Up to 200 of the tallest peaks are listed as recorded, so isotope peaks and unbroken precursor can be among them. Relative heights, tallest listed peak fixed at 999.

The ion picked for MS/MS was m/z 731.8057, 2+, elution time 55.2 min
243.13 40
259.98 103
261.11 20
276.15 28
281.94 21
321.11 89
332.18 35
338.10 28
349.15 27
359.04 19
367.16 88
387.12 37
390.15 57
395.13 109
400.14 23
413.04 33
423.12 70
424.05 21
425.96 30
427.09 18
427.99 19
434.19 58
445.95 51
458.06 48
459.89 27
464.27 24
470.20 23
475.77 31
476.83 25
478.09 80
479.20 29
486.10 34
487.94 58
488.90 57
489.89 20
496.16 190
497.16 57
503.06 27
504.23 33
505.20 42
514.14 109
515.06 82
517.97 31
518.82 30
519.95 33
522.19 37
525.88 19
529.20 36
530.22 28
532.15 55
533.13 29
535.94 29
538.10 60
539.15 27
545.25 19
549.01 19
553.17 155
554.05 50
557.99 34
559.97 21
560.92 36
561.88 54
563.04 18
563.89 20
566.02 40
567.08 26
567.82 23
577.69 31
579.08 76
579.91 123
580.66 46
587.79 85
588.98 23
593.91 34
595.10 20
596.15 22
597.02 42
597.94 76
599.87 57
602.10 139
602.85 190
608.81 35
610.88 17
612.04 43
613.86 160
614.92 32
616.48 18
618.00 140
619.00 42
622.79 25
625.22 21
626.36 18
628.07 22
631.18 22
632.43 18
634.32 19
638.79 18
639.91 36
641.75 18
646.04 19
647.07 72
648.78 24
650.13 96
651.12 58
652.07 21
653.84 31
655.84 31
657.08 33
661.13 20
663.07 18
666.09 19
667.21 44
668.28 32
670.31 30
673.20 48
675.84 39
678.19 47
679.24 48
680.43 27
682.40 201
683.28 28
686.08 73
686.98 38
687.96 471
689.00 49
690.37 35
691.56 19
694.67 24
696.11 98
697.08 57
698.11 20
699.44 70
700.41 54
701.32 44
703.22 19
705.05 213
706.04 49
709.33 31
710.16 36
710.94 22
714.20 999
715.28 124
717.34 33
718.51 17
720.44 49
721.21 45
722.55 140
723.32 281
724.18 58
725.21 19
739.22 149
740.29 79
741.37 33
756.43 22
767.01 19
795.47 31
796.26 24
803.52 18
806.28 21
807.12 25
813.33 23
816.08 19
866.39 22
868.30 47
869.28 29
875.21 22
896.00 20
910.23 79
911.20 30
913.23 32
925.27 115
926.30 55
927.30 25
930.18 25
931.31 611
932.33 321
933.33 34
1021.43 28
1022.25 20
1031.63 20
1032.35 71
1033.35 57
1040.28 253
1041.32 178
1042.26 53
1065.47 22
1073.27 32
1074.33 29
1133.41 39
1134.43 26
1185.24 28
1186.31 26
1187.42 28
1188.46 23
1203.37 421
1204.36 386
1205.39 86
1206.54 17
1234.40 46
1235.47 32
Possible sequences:
1. VC[+57.0215]YN[+0.9840]GEWYNTR, high
PTMs: carbamidomethylation on C2 and deamidation on N4 | Molecular formula: C64H87N17O21S | Theoretical neutral mass: 1461.5983 Da | Error: -1.0 ppm | Intensity explained: 25% | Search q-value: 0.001 | Protein: Inner membrane protein YlaC (ylaC, P0AAS1) | Position in protein: 97-107 | Precursor neutral mass: 1461.597 Da | Residues whose order the peaks leave open: T10-R11
Fragment annotation:
| m/z | ion |
|---|---|
| 259.98 | b2 |
| 390.15 | y3 |
| 395.13 | a3 |
| 423.12 | b3 |
| 424.05 | b3 M+1 |
| 538.10 | b4 |
| 539.15 | b4 M+1 |
| 553.17 | y4 |
| 554.05 | y4 M+1 |
| 602.10 | y9 2+ |
| 682.40 | y10 2+ |
| 696.11 | a6 |
| 722.55 | p-H2O 2+ |
| 739.22 | y5 |
| 740.29 | y5 M+1 |
| 868.30 | y6 |
| 869.28 | y6 M+1 |
| 910.23 | b7 |
| 911.20 | b7 M+1 |
| 925.27 | y7 |
| 926.30 | y7 M+1 |
| 1040.28 | y8 |
| 1041.32 | y8 M+1 |
| 1073.27 | b8 |
| 1187.42 | b9 |
| 1188.46 | b9 M+1 |
| 1203.37 | y9 |
| 1204.36 | y9 M+1 |

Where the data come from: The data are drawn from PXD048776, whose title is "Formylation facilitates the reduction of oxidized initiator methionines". The sample was sourced from Escherichia coli. Sample conditions: method: C18 nanoLC, Orbitrap Fusion Lumos, positive mode, DDA CID. Digestion: trypsin. These are CID spectra. MS2 resolution: low (0.5 m/z tolerance).